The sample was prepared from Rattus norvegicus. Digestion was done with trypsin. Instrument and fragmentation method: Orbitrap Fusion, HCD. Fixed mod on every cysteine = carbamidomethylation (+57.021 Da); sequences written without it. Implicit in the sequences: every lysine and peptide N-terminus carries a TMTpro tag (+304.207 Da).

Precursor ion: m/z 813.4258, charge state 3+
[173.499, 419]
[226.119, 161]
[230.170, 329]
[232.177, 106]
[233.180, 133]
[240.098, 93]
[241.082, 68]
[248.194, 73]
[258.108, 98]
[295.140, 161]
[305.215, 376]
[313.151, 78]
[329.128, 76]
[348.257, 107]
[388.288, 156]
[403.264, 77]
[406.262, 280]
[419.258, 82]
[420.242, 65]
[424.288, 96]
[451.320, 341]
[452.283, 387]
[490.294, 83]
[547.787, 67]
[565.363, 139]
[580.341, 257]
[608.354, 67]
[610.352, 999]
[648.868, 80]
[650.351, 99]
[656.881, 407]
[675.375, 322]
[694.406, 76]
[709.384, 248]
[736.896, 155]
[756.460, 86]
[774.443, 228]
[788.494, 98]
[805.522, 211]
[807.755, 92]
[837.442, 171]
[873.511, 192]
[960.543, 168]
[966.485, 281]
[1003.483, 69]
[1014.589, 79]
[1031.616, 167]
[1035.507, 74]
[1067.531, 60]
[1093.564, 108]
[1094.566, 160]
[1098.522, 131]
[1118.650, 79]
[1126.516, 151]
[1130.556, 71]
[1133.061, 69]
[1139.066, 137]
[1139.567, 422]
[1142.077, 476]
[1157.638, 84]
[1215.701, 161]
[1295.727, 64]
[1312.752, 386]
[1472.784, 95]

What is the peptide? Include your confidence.
FQEQECPPSPEPTRK (near certain)

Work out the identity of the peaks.
y1 = 451.32, y4 = 805.52, y4 2+ = 403.26, y6 = 1031.62, y7 = 1118.65, y8 = 1215.70, y8 2+ = 608.35, y9 = 1312.75, y9 2+ = 656.88, y10 = 1472.78, y10 2+ = 736.90, b1 = 452.28, b2 = 580.34, b3 = 709.38, b4 = 837.44, b5 = 966.49, b6 = 1126.52, y4-NH3 = 788.49, y6-NH3 = 1014.59, y9-NH3 = 1295.73, a1 = 424.29, a6 = 1098.52, prec-NH3 3+ = 807.76, whole tag = 305.22
Further peaks fit a co-eluting peptide: NAGQVVSPQSAPACAENK (3+, m/z 812.76): b2 = 490.29, y2 = 565.36, b4 = 675.38, y3 = 694.41, b5 = 774.44, b6 = 873.51, b7 = 960.54, y7 = 1093.56